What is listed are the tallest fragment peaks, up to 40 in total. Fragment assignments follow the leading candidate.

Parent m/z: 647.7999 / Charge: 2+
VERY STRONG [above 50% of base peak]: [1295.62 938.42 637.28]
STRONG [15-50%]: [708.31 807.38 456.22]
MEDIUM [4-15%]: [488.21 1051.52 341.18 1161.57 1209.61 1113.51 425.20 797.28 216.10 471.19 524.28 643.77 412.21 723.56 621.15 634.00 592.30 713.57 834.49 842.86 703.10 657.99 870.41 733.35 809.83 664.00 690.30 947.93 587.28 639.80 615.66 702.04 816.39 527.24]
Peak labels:
425.20,y3 +KDY
637.28,y5 +PD
708.31,y6 +A
807.38,y7 +V
938.42,y8 +M
1051.52,y9 +I
488.21,b4
587.28,b5 +V
870.41,b8 +APD
1113.51,b10 +KD
690.30,y6-H2O
471.19,b4-NH3
216.10,a2
341.18,internal PDK
412.21,internal APDK
Peptide candidates:
* NEIMVAPDKDY (0.99)
Formula: C56H87N13O20S
Protein: Dynein light chain roadblock-type 1 (DYNLRB1, Q9NP97)
Protein positions: 76-86
Taxon: Homo sapiens
Measured neutral mass: 1293.585 Da

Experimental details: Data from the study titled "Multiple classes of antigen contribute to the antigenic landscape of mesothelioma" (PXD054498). The sample is from Homo sapiens. The sample: material: pleural effusion cells; clinical group: epithelioid malignant pleural mesothelioma; extract: HLA class I peptides (W6/32 immunoprecipitation). Protease treatment was omitted before the peptides were measured. What were the spectra measured on? Bruker Daltonics timsTOF series.